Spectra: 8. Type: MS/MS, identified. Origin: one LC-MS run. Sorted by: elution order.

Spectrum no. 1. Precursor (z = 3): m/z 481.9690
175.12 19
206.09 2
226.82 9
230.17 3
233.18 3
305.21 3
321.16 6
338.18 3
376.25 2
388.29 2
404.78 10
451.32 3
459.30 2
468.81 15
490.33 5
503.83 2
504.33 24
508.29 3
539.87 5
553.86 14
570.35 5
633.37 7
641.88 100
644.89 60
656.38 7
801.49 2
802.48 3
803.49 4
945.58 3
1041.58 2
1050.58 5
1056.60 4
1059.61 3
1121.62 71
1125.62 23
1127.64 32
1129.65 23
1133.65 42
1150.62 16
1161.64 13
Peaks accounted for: y1 175.12, y2 338.18, y4 508.29, b1 376.25, b2++ 404.78, b3++ 468.81, b4++ 504.33, b5++ 553.86, y2-NH3 321.16, intact tag 305.21
Proposed peptide: (+304.21)-AK(+304.21)QAVYR
Confidence in the match: 99%

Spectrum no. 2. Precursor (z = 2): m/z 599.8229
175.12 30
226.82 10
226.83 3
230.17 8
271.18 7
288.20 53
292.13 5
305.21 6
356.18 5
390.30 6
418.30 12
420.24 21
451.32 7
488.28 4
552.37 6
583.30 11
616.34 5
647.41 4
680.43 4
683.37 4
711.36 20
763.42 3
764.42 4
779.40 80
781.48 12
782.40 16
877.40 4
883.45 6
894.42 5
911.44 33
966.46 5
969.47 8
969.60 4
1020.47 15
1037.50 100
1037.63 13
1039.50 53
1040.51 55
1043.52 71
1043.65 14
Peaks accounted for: y1 175.12, y2 288.20, y4 488.28, y5 616.34, y6 779.40, b1 420.24, b2 583.30, b3 711.36, b4 782.40, b5 911.44, y2-NH3 271.18, b5-NH3 894.42, a3 683.37, a5 883.45, intact tag 305.21
Proposed peptide: (+304.21)-DYQAELR
Confidence in the match: 99%

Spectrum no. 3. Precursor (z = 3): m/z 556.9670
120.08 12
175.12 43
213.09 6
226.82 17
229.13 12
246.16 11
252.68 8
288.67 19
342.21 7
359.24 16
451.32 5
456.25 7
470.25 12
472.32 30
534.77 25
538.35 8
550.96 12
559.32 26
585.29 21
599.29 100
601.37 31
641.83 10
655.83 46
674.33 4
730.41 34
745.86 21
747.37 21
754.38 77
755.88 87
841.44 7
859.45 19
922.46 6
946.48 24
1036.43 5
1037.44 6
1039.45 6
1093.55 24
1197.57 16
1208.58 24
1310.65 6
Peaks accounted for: y1 175.12, y2 246.16, y3 359.24, y4 472.32, y5 601.37, y6 730.41, y7 859.45, y8 946.48, y9 1093.55, y10 1208.58, b2++ 288.67, b5++ 470.25, b6++ 534.77, b7 1197.57, b7++ 599.29, b8 1310.65, b8++ 655.83, y2-NH3 229.13, y3-NH3 342.21, y7-H2O 841.44, b2-NH3 559.32, b5-NH3 922.46, p-H2O+++ 550.96, Imm-F 120.08
Proposed peptide: (+304.21)-RDFSEEEIIAR
Confidence in the match: 99%

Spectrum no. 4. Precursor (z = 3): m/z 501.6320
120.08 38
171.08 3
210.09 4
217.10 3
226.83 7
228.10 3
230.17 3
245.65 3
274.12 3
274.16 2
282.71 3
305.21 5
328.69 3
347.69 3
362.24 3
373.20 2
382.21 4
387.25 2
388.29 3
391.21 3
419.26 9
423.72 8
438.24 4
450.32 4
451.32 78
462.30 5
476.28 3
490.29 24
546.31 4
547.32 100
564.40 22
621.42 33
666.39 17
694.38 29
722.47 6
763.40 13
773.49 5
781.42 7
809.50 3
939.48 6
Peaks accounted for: y1 451.32, y2 564.40, y2++ 282.71, y3 621.42, y4 722.47, y5 809.50, b1 362.24, b2 419.26, b3 490.29, b4 547.32, b5 694.38, b6 781.42, b8 939.48, b6-H2O 763.40, a3 462.30, a5 666.39, Imm-F 120.08, intact tag 305.21
Proposed peptide: (+304.21)-GGAGFSTGLK(+304.21)
Confidence in the match: 99%

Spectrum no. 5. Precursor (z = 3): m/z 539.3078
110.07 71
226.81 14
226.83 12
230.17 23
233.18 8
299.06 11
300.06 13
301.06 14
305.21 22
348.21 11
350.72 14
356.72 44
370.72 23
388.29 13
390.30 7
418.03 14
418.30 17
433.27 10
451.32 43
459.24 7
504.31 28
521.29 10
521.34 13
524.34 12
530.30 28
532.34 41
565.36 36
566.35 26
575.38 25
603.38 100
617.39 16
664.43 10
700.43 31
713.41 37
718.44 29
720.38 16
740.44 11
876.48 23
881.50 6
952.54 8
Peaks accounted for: y1 451.32, y2 566.35, y3 713.41, y4 876.48, b1 418.30, b2 532.34, b3 603.38, b4 740.44, b4++ 370.72, a1 390.30, a3 575.38, Imm-H 110.07, intact tag 305.21
Proposed peptide: (+304.21)-INAHYFDK(+304.21)
Confidence in the match: 99%
Likely co-fragmented peptide: (+304.21)-QALTYAVNK(+304.21), charge 3, m/z 539.33; its peaks: b2 504.31, y2 565.36, b3 617.39, y3 664.43, b4 718.44, b5 881.50, b6 952.54

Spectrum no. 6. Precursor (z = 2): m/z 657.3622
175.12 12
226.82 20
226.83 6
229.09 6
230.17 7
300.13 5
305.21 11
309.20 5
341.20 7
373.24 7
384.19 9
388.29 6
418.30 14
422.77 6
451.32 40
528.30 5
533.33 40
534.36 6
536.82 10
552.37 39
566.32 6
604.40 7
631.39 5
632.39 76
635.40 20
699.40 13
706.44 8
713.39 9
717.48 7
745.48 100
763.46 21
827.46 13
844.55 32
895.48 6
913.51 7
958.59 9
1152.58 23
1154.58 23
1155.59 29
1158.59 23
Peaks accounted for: y1 175.12, b2 566.32, b3 713.39, b5 913.51, y3-NH3 384.19, intact tag 305.21
Proposed peptide: (+304.21)-NFFLSPER
Confidence in the match: 90%
Likely co-fragmented peptide: (+304.21)-IDVLVNNAGAM(+15.99)TK(+304.21), charge 3, m/z 657.38; its peaks: y1 451.32, b2 533.33, y2 552.37, b3 632.39, y3 699.40, b4 745.48, y5 827.46, b5 844.55, b6 958.59

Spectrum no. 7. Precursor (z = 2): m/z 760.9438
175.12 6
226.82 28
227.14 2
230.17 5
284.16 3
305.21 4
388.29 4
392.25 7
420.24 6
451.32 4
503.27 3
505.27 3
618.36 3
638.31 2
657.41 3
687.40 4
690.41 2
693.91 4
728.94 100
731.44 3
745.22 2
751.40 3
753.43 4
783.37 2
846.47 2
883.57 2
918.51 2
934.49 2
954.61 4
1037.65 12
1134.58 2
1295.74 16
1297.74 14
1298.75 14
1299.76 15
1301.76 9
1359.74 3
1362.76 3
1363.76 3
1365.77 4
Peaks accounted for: y1 175.12, y6 657.41, y8 883.57, y9 954.61, b1 420.24, b3 638.31, b4 751.40, y10-CH4SO 1037.65, b4-CH4SO 687.40, b5-H2O 846.47, a1 392.25, p-CH4SO++ 728.94, intact tag 305.21
Proposed peptide: (+304.21)-DM(+15.99)ALIGQALIR
Confidence in the match: 90%

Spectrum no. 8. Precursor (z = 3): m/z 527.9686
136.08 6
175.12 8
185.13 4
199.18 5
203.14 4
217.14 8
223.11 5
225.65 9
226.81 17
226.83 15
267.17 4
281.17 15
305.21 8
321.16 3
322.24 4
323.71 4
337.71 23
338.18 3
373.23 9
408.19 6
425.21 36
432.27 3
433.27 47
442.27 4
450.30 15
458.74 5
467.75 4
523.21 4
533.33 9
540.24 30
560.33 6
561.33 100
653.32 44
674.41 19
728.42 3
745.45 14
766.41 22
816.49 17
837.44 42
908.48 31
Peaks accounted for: y1 175.12, y2 338.18, y3 425.21, y4 540.24, y5 653.32, y6 766.41, y7 837.44, y8 908.48, b1 433.27, b2 561.33, b3 674.41, b4 745.45, b5 816.49, y2-NH3 321.16, y3-NH3 408.19, y4-NH3 523.21, b4-NH3 728.42, a2 533.33, int(LA) 185.13, Imm-Y 136.08, intact tag 305.21
Proposed peptide: (+304.21)-QQLAALIDSYR
Confidence in the match: 99%

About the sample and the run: Peptides were generated by digestion with trypsin. The mass spectrometer used for acquisition was Orbitrap Fusion Lumos.